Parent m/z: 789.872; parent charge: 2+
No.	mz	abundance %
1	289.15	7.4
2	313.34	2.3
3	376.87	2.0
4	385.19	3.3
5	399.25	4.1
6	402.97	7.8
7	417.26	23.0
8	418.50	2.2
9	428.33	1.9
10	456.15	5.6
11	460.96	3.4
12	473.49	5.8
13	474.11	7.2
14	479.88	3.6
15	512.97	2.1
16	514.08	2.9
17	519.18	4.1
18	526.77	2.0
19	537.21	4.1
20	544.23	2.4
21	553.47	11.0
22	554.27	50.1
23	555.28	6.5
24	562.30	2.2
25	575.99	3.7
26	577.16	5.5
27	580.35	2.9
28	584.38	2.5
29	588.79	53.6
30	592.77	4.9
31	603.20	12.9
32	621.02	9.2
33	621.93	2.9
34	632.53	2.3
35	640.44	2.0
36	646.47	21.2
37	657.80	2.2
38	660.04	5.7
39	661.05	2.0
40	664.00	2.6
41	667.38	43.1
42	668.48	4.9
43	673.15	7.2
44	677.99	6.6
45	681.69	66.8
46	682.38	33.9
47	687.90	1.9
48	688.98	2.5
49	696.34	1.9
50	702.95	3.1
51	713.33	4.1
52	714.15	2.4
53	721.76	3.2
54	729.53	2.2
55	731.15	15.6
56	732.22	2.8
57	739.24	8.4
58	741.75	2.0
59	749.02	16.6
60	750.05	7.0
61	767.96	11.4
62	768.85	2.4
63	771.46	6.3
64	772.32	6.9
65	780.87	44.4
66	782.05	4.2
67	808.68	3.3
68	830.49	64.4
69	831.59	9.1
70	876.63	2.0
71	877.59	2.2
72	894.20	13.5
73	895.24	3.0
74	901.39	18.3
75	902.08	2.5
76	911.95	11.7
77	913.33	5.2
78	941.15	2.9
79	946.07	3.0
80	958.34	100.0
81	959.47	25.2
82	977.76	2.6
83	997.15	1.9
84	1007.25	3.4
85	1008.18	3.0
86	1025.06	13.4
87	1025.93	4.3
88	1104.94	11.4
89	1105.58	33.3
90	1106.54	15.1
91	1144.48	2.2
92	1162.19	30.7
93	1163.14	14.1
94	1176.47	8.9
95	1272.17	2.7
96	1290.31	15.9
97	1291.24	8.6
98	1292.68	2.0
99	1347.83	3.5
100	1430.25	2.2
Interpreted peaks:
y3 +GGR: 289.15
y4 +Q: 417.26
y5 +H: 554.27
y6 +L: 667.38
y7 +Y: 830.49
y8 +A: 901.39
y9 +G: 958.34
y10 +F: 1105.58
y10++: 553.47
y11 +A: 1176.47
y11++: 588.79
y12++ +D: 646.47
y13++ +A: 681.69
y14++ +D: 739.24
b4: 402.97
b5 +A: 474.11
b6 +F: 621.02
b8 +GA: 749.02
b11 +YLH: 1162.19
b12 +Q: 1290.31
y5-NH3: 537.21
b5-H2O: 456.15
b6-H2O: 603.20
b8-H2O: 731.15
b9-H2O: 894.20
b10-H2O: 1007.25
b11-H2O: 1144.48
prec-H2O++: 780.87
y5 13C: 555.28
b6 13C: 621.93
y6 13C: 668.48
b8-H2O 13C: 732.22
b8 13C: 750.05
y7 13C: 831.59
b9-H2O 13C: 895.24
y9 13C: 959.47
y10 13C: 1106.54
b11 13C: 1163.14
b12 13C: 1291.24
Leading candidate: TDADAFGAYLHQGGR (0.99)
Elemental formula: C68H99N21O23
Calculated mass: 1577.7223 Da
Bonds covered: 12 of 14
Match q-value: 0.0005
Taxon: Trichococcus patagoniensis
Stretches of unproven order: G13-R15

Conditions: Organism(s): Trichococcus patagoniensis. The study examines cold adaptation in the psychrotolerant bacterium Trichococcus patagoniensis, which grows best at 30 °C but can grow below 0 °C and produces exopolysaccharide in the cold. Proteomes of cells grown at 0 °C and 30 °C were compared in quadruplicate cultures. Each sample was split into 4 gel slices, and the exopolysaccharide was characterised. Digestion of the proteins employed trypsin. Instrument: LTQ Orbitrap (fragmentation by CID). Fragment m/z values are accurate only to about 0.5.